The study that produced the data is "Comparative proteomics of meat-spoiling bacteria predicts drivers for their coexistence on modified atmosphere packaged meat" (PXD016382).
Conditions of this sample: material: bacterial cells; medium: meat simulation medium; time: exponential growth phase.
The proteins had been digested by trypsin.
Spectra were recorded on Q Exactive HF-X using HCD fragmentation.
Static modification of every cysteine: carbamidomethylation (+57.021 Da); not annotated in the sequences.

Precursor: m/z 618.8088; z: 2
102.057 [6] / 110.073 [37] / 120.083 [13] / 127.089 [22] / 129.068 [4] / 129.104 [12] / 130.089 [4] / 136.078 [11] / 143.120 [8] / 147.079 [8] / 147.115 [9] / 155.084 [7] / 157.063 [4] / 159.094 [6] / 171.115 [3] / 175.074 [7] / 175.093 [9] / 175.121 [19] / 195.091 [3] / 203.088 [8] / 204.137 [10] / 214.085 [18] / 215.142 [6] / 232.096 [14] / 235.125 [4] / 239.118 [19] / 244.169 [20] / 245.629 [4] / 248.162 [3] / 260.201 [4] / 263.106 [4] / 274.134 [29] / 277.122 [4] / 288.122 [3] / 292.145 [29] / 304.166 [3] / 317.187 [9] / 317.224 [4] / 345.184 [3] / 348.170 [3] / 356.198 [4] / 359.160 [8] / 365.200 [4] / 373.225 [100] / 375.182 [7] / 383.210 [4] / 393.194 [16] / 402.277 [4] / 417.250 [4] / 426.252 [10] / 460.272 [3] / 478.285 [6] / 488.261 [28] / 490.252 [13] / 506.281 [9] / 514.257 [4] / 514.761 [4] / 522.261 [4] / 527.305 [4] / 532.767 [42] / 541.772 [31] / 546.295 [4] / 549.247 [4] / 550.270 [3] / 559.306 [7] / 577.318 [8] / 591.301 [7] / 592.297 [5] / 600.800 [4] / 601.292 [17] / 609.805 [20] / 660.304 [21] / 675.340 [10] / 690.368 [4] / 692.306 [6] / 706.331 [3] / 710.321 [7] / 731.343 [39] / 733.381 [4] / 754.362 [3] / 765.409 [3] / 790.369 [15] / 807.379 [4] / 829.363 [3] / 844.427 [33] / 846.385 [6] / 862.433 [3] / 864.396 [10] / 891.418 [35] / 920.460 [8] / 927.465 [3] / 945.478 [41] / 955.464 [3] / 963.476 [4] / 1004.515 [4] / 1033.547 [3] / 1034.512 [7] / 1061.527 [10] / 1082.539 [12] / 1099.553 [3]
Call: GPHTLAGDDPTR [99%]
PTMs: none; Monoisotopic mass: 1235.5895 Da; Precursor error: +11.0 ppm; Matched intensity: 54%; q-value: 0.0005; Organism: Brochothrix thermosphacta; Order not shown by the fragments: G1-P2, G7-D9, P10-T11
Matched peaks:
373.225  y3
532.767  y10-H2O++
945.478  y9
731.343  y7
110.073  imm. H
844.427  y8
541.772  y10++
274.134  b3-H2O
292.145  b3
127.089  a2
660.304  y6
609.805  parent-H2O++
239.118  internal HT
175.121  y1
393.194  b4
1082.539  y10
864.396  b9
506.281  b5
577.318  b6
559.306  b6-H2O
155.084  b2
478.285  a5
215.142  internal TL
846.385  b9-H2O
129.068  internal AG
365.200  a4
356.198  y3-NH3
927.465  y9-H2O